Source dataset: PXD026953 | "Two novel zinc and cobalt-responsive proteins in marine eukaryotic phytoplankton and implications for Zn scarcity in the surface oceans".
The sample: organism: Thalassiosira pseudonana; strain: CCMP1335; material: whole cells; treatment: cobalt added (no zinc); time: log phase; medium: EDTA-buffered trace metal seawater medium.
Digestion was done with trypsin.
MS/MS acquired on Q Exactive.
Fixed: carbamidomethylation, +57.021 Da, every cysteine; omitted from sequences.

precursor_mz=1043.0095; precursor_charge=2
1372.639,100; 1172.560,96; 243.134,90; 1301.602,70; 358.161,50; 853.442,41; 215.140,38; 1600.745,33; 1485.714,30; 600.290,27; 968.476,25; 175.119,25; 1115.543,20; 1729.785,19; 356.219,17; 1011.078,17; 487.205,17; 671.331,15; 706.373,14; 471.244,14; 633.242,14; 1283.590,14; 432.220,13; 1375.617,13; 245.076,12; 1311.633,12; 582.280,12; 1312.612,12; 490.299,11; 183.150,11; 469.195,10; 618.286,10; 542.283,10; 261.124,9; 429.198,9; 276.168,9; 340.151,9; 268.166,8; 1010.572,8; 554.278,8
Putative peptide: LEIEDLAEGFDFSETLTR
Estimated probability: 0.99
Mods: none | Calculated monoisotopic mass: 2083.9950 Da | Error: +4.5 ppm | Intensity explained: 82% | Bonds covered: 14 of 17 | Protein match: Heat shock protein/chaperone (hsp70_4, B8BWB9) | Observed mass: 2084.004 Da
What each peak is:
175.12: y1
215.14: a2
243.13: b2
245.08: internal-ED
276.17: y2
340.15: internal-IED-H2O
356.22: b3
358.16: internal-IED
429.20: internal-EDLA
471.24: internal-IEDL
487.21: internal-EIED
490.30: y4
582.28: b5-H2O
600.29: b5
706.37: y6
853.44: y7
968.48: y8
1115.54: y9
1172.56: y10
1283.59: y11-H2O
1301.60: y11
1372.64: y12
1485.71: y13
1600.75: y14
1729.79: y15